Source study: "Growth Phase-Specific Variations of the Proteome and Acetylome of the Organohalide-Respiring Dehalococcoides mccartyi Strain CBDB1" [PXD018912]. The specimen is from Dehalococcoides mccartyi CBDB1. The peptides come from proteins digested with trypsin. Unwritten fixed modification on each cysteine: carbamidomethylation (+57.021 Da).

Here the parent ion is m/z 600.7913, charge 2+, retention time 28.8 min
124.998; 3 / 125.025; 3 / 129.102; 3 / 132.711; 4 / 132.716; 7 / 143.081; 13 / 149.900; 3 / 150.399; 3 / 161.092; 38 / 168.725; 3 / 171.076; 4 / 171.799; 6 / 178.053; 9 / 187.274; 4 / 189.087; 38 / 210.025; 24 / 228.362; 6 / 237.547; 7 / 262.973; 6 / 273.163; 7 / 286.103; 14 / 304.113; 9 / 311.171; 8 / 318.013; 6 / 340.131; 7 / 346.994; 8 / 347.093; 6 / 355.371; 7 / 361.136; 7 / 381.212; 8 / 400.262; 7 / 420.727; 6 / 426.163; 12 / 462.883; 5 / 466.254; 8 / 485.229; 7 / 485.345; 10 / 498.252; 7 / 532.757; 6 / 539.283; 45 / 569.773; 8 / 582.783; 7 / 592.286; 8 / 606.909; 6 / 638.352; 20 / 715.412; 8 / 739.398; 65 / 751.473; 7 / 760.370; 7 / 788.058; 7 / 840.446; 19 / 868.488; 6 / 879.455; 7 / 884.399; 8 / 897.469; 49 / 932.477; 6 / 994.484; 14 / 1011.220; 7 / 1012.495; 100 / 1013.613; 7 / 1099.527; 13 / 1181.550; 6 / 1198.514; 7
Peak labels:
m/z 381.212: y3
m/z 539.283: y5
m/z 638.352: y6
m/z 739.398: y7
m/z 840.446: y8
m/z 420.727: y8^2+
m/z 897.469: y9
m/z 1012.495: y10
m/z 1099.527: y11
m/z 189.087: b2
m/z 304.113: b3
m/z 361.136: b4
m/z 129.102: y1-H2O
m/z 879.455: y9-H2O
m/z 994.484: y10-H2O
m/z 171.076: b2-H2O
m/z 286.103: b3-H2O
m/z 161.092: a2
First choice: TSDGTTVGTSFK
Match confidence: confident
Next best: nothing close
Calculated mass: 1199.5670 Da
Mass error: +0.9 ppm
Protein match: Conserved domain protein (cbdbA1368, A0A916NZY3)
Position in protein: 821-832
Organism: Dehalococcoides mccartyi
Measured neutral mass: 1199.568 Da
Cleavage: one end was not made by the enzyme
Residues the ladder does not order: G8-T9, S10-K12